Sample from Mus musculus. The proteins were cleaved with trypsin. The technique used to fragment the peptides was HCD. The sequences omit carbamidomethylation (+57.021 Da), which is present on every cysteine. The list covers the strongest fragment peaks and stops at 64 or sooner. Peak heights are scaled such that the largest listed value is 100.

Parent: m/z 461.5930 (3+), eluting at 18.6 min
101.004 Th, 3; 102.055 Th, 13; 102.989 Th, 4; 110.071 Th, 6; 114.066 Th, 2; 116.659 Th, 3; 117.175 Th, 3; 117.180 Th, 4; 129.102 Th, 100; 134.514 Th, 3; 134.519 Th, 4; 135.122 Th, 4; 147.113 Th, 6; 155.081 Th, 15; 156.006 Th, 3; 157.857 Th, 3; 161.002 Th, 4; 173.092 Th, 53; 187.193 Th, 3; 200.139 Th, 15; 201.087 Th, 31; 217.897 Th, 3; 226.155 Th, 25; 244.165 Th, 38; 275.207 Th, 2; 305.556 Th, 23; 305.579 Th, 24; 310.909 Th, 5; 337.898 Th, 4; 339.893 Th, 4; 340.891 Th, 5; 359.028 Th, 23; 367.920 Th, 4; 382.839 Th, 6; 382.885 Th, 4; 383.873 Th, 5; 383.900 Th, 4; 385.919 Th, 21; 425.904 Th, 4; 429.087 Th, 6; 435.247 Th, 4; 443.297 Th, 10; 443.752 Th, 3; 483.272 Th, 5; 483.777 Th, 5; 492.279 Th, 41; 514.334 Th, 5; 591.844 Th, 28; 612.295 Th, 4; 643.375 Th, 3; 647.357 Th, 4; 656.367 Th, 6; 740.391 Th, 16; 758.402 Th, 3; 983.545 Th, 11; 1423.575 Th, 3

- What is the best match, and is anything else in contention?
  AEAKPKDEAAKPK, 99%

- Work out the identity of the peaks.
  E immonium 102.055
y1-H2O 129.102
y1 147.113
a2 173.092
internal-AK 200.139
b2 201.087
y2-H2O 226.155
y2 244.165
y4 443.297
y8^2 443.752
y9-H2O^2 483.272
y9-H2O^2 iso1 483.777
y9^2 492.279
y5 514.334
y11^2 591.844
internal-PKDEAA 612.295
y6 643.375
y12-H2O^2 647.357
y12^2 656.367
b7 740.391
y7 758.402
y9 983.545

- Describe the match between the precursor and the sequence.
  m/z (calc) = 461.5928; error = +0.5 ppm.

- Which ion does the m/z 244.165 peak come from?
  m/z 244.165 corresponds to y2, i.e. the last 2 residues (PK), charge 1+.

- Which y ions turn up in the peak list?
  y1, y2, y4, y5, y6, y7, y8, y9, y11 and y12.

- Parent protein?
  Titin (Ttn, A2ASS6), residues 12847 to 12859.